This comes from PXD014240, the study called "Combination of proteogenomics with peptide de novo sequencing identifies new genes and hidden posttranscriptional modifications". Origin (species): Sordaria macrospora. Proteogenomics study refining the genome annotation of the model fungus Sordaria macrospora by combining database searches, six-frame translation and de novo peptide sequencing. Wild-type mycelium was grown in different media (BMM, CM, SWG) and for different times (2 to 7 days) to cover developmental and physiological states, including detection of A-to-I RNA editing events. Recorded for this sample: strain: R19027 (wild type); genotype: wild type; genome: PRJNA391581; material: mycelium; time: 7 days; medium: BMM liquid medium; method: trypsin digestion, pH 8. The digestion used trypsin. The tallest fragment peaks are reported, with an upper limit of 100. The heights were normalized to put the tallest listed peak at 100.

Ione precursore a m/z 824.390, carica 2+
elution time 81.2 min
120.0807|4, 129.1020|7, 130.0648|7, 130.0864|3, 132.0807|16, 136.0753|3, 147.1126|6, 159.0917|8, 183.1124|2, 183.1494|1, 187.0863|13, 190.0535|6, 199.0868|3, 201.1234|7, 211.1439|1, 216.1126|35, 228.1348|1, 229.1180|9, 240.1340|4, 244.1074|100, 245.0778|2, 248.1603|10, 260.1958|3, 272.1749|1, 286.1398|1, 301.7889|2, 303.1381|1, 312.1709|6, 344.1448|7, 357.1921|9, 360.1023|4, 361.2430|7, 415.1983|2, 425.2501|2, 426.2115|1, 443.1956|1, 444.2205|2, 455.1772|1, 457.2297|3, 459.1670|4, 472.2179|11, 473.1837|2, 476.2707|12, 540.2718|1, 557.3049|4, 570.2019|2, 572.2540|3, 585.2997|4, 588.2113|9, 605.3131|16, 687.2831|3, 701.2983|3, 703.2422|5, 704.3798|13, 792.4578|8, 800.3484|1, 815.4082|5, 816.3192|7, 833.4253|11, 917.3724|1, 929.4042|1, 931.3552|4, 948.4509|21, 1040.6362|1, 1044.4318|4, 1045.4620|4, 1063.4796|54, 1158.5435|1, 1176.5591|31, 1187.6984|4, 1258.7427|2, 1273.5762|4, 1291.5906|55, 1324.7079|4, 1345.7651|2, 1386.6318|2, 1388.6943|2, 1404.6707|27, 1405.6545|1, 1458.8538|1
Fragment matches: 147.1126: y1, 248.1603: y2, 361.2430: y3, 476.2707: y4, 605.3131: y5, 704.3798: y6, 833.4253: y7, 948.4509: y8, 1063.4796: y9, 1176.5591: y10, 1291.5906: y11, 1404.6707: y12, 244.1074: b2, 357.1921: b3, 472.2179: b4, 585.2997: b5, 129.1020: y1-H2O, 130.0864: y1-NH3, 815.4082: y7-H2O, 1045.4620: y9-H2O, 1158.5435: y10-H2O, 1273.5762: y11-H2O, 216.1126: a2, 444.2205: a4, 557.3049: a5, 201.1234: int(LD-CO), 229.1180: int(LD), 245.0778: int(N(+0.98)E), 344.1448: int(DLD), 360.1023: int(DN(+0.98)E), 415.1983: int(WLD), 457.2297: int(LDLD), 473.1837: int(LDN(+0.98)E), 159.0917: imm. W
Likeliest peptide: GWLDLDN(+0.98)EVEDITK
Estimated probability: 99%
Mods: deamidation on N7 | Chemical formula: C72H110N16O28 | Monoisotopic mass: 1646.7675 Da | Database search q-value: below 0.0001 | Organism: Sordaria macrospora | Measured neutral mass: 1646.765 Da